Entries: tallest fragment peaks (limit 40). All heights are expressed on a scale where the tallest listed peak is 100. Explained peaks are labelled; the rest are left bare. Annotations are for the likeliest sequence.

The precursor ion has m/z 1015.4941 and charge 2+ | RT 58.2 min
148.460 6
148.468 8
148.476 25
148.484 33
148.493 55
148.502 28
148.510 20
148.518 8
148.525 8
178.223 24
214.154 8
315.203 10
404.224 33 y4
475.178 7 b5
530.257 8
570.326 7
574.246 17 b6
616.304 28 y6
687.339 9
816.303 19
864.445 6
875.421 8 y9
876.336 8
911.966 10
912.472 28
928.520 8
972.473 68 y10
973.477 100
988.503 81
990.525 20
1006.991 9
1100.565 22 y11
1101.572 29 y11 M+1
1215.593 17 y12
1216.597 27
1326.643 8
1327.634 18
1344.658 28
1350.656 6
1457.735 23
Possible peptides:
* GSQSDVLQDKPSTAPDAASR (confidence 0.90)
Mods: none
Formula: C82H136N26O34
Calculated monoisotopic mass: 2028.9712 Da
Mass error: +1.2 ppm
Intensity explained: 26%
Taxon: Mus musculus
Observed mass: 2028.974 Da
Residues whose order the peaks leave open: G1-D5, L7-Q8, S12-A14, P15-D16, A17-R20

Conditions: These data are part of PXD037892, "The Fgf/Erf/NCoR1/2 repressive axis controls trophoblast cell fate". The sample is from Mus musculus. Conditions of this sample: strain: TSGFP trophoblast stem cell line; material: trophoblast stem cells; genotype: Tbl1x-3xFlag overexpression; treatment: PD0325901; dose: 3 µM; extract: anti-FLAG co-immunoprecipitation of nuclear extract, on-bead digest; method: Orbitrap Fusion Lumos. The peptides result from digestion with trypsin. Fragmentation technique: HCD.